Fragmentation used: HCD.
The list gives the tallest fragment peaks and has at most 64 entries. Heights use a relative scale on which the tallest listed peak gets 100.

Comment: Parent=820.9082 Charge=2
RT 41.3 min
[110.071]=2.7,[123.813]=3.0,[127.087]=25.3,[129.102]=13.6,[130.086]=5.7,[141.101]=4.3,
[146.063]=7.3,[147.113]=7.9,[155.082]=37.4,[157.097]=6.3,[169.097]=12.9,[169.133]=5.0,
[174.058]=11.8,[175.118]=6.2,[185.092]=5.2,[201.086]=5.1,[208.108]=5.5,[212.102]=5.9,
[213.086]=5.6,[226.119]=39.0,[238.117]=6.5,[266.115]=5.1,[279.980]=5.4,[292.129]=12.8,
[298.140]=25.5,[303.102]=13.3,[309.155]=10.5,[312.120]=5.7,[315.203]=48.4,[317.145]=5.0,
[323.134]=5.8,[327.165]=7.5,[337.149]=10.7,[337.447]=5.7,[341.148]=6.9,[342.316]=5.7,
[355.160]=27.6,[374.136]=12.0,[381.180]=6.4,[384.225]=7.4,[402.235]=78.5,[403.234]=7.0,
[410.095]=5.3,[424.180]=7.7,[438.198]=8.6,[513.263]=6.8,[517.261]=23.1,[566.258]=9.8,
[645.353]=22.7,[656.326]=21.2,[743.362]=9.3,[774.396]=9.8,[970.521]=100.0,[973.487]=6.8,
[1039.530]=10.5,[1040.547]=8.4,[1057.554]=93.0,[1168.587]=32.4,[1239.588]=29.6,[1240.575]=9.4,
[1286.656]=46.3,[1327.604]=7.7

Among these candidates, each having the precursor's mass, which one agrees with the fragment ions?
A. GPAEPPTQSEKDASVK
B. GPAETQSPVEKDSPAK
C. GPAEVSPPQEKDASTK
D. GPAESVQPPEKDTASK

(B)
Match counts for b and y ions: 5 for A, 13 for B, 5 for C and 5 for D.

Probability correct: 0.99
Matched peaks: 127.087 is a2, 129.102 is y1-H2O, 130.086 is y1-NH3, 141.101 is int(PA-CO), 147.113 is y1, 155.082 is b2, 157.097 is int(SP-CO), 169.097 is int(PA), 185.092 is int(SP), 201.086 is int(AE), 208.108 is b3-H2O, 226.119 is b3, 298.140 is int(PAE), 315.203 is y3, 317.145 is int(TQS), 327.165 is a4, 337.149 is b4-H2O, 355.160 is b4, 384.225 is y4-H2O, 402.235 is y4, 438.198 is b5-H2O, 517.261 is y5, 566.258 is b6-H2O, 645.353 is y6, 656.326 is int(PVEKDS), 774.396 is y7, 970.521 is y9, 1057.554 is y10, 1168.587 is y11-NH3, 1239.588 is b12, 1286.656 is y12